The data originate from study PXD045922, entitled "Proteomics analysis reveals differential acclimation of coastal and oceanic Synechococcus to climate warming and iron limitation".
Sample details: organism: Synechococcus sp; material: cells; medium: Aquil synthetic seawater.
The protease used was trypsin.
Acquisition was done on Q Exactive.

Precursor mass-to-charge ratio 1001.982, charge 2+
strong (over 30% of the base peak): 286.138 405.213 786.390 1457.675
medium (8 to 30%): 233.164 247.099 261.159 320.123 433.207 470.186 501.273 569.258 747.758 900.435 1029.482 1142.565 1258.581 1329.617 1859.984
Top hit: LGDFIEADIENPEQDVAK 0.90
PTMs: none | Calculated mass: 2001.9531 Da | Intensity explained: 80% | Cleavages seen: 7 of 17 | Order not shown by the fragments: L1-D3, E6-D8, P12-K18
Peak assignments:
y7 786.390
y8 900.435
y9 1029.482
y10 1142.565
y13 1457.675
b3 286.138
b4 433.207
a4 405.213
int FI-CO 233.164
int FI 261.159
int GDF 320.123
int ENPE 470.186
int PEQDV 569.258